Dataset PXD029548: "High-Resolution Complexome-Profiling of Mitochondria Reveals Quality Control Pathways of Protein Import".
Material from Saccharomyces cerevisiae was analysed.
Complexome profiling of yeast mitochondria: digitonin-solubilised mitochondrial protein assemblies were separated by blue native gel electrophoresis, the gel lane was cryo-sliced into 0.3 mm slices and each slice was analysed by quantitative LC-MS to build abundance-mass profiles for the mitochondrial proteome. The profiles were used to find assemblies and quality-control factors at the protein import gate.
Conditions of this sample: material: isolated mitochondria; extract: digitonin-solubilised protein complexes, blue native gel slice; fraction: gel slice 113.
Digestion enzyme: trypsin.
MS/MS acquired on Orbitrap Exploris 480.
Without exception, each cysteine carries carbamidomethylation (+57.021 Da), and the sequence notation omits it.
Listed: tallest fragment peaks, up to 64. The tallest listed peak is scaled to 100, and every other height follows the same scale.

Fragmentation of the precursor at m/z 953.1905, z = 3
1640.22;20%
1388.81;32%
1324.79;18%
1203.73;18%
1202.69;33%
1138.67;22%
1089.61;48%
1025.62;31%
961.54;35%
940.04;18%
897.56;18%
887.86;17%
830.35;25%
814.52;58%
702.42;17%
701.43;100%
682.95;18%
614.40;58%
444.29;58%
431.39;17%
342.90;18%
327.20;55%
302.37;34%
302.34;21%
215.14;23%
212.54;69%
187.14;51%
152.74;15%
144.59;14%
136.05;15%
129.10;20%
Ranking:
- TLPTKPEM(+15.99)QSQLVSVLQM(+15.99)LSGLGLVR	highly likely
Modified residues: oxidation on M8 and oxidation on M18
Monoisotopic mass: 2856.5453 Da
Mass error: +1.5 ppm
Explained intensity: 57%
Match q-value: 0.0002
Precursor neutral mass: 2856.550 Da
Fragment matches:
1640.22;20% (?)
1388.81;32% (y13)
1324.79;18% (?)
1203.73;18% (?)
1202.69;33% (y11)
1138.67;22% (?)
1089.61;48% (y10)
1025.62;31% (?)
961.54;35% (y9)
940.04;18% (?)
897.56;18% (y9-CH4SO)
887.86;17% (?)
830.35;25% (?)
814.52;58% (y8)
702.42;17% (?)
701.43;100% (y7)
682.95;18% (?)
614.40;58% (y6)
444.29;58% (y4)
431.39;17% (?)
342.90;18% (?)
327.20;55% (int(PTK))
302.37;34% (?)
302.34;21% (?)
215.14;23% (b2)
212.54;69% (?)
187.14;51% (a2)
152.74;15% (?)
144.59;14% (?)
136.05;15% (?)
129.10;20% (?)